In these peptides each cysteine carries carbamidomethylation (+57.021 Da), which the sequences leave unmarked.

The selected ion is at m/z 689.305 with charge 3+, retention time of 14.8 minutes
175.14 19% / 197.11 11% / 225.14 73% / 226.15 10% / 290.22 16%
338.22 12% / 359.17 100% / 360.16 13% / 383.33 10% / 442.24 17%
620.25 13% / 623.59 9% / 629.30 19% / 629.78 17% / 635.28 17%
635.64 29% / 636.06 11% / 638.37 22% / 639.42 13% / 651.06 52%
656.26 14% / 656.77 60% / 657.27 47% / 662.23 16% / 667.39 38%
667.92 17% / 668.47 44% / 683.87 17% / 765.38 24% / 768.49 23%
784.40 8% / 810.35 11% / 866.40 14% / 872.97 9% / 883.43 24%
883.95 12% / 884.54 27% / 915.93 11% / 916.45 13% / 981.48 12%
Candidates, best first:
1. HSLSGSSPGM(ox)KDTPQT(ph)PSR, probability 95%
Elemental formula: C80H133N26O34PS
Calculated monoisotopic mass: 2064.8936 Da
Bonds covered: 10 of 18
Species: Mus musculus
Order taken from the database: H1-S2, S4-S7, P8-G9, M10-K11, Q15-T16, P17-S18
Peak identities:
ion	m/z
y1	175.14
y3	359.17
y5	668.47
y6	765.38
y6^2+	383.33
y7	866.40
y8	981.48
b2	225.14
b3	338.22
b7	656.26
b9	810.35
b13^2+	651.06
y6-H3PO4	667.39
y7-H3PO4	768.49
y8-H3PO4	883.43
y18-H3PO4^2+	915.93
b7-H2O	638.37
a2	197.11
y4-H3PO4 or y8-H3PO4^2+	442.24
parent-H3PO4^3+	656.77
y3 iso1	360.16

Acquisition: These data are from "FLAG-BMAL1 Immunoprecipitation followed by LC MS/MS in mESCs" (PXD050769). Origin (species): Mus musculus. Experimental condition: strain: embryonic stem cells; material: nuclear extract; genotype: FLAG-BMAL1 expressing; treatment: anti-FLAG immunoprecipitation; extract: anti-FLAG pull-down, on-bead tryptic digest. Digestion of the proteins employed trypsin. MS2 spectra: HCD, acquired on LTQ Orbitrap. Fragment masses are of low resolution, good to about 0.5 m/z.